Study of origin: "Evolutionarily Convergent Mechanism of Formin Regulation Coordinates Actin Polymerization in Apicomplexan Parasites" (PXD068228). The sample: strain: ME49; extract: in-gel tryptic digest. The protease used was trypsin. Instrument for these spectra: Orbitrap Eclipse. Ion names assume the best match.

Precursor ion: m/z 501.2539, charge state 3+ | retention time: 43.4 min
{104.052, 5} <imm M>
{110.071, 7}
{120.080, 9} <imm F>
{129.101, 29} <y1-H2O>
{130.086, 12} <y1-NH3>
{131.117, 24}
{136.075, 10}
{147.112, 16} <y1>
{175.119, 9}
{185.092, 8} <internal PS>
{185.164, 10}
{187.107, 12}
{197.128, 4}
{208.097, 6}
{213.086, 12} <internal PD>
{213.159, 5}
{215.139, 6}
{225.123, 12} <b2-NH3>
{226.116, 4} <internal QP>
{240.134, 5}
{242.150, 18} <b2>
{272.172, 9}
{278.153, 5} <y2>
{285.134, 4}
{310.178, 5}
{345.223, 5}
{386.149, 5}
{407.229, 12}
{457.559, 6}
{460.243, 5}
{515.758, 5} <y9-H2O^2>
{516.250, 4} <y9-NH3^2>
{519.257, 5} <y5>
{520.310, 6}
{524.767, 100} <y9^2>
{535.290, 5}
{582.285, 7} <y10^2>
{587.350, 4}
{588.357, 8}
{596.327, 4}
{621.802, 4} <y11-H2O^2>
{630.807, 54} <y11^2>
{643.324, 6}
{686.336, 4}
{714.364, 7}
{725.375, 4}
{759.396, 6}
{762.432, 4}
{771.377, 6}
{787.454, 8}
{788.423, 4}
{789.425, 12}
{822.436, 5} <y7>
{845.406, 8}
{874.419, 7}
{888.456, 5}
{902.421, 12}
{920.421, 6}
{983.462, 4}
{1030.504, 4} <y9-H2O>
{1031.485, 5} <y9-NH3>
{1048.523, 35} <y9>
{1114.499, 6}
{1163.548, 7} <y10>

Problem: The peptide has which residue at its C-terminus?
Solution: Lysine (K)

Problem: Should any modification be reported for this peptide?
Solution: No modification to report.

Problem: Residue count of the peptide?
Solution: It contains 13 residues.

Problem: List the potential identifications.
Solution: LQPDPERFPSGMK
Confidence: confident
Could also be: n/a

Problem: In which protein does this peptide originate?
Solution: Alpha-galactosidase (TGME49_254880, S8FD94), residues 161 to 173.

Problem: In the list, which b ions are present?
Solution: b2.

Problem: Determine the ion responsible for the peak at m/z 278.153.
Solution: Ion y2 is the peak at m/z 278.153: the last 2 residues (MK), charge 1+.

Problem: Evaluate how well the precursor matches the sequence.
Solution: Error +0.2 ppm vs. calculated m/z 501.2538.